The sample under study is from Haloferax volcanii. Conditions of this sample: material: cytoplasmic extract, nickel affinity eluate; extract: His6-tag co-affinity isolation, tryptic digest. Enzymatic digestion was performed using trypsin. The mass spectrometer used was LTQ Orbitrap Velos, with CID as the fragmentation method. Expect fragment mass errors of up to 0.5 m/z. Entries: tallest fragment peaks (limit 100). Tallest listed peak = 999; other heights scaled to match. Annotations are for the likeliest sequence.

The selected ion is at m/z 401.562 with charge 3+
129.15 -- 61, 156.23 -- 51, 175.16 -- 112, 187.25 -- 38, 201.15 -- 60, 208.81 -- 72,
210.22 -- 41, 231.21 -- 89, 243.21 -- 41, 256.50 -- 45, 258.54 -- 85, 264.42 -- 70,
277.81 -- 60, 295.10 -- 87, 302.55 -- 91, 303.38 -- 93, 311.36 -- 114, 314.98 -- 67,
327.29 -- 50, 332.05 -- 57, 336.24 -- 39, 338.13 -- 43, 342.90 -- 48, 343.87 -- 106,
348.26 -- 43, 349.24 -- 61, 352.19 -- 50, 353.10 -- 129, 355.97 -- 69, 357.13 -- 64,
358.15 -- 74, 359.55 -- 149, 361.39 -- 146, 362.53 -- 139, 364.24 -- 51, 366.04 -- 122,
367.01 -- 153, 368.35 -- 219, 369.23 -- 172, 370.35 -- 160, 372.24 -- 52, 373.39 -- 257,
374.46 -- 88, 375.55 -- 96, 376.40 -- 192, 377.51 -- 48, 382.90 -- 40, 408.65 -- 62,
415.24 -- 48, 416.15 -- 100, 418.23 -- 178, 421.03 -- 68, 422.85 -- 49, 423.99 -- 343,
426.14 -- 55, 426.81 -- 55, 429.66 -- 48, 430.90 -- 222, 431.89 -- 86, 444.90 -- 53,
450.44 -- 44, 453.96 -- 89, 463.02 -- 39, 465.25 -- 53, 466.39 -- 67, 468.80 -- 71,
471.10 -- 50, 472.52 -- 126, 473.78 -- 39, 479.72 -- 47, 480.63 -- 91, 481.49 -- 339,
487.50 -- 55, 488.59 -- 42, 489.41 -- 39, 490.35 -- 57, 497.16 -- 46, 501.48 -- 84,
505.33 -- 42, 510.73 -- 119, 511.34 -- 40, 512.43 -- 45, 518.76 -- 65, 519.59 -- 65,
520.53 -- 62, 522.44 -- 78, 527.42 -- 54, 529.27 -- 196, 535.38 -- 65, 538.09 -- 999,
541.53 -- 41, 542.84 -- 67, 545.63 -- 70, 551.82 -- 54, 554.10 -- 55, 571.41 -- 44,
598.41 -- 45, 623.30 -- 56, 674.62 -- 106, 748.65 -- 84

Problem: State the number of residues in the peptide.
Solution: 10 amino acid residues.

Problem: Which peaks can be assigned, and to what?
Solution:
m/z 538.09: y9²⁺
m/z 423.99: y7²⁺
m/z 481.49: y8²⁺
m/z 373.39: y6²⁺
m/z 529.27: b5
m/z 175.16: y1
m/z 416.15: y3
m/z 303.38: y2

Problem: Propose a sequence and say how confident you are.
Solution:
* KLDTAEEIKR: near certain